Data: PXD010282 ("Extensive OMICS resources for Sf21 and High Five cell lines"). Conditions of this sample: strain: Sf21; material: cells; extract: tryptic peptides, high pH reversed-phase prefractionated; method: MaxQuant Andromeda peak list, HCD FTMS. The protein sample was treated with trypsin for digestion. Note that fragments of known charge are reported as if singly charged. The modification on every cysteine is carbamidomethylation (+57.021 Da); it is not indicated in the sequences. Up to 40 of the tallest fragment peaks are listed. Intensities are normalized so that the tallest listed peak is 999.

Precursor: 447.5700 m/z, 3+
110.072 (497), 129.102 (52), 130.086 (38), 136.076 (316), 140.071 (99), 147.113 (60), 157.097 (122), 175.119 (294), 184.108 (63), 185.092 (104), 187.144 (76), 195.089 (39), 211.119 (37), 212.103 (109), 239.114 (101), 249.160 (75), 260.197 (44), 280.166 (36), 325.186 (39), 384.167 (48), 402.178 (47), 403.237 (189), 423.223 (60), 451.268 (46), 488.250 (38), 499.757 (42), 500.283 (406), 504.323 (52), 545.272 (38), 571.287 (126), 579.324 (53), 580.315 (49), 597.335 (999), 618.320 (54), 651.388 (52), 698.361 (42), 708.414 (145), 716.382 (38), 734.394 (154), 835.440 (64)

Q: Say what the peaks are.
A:
imm(H)	110.072
imm(Y)	136.076
y1	175.119
internal TH-CO	211.119
b2-H2O	212.103
internal TH	239.114
b3-H2O	325.186
internal YTH-H2O	384.167
internal YTH	402.178
internal PPLD	423.223
b4-H2O	488.250
y8^2+	499.757
y4	500.283
y5-H2O	579.324
y5-NH3	580.315
y5	597.335
y6-H2O	716.382
y6	734.394
y7	835.440

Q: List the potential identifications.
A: {"QTIYTHPPLDR": "99%"}

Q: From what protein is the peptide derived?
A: Dymeclin (LOC118279635, A0A9R0E553, Spodoptera frugiperda), residues 303 to 313; number of other genes with the same peptide: 1.

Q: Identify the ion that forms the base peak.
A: Identity of m/z 597.335: y5 - the last 5 residues (PPLDR), charge 1+.

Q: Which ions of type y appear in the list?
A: y1, y4, y5, y6, y7 and y8.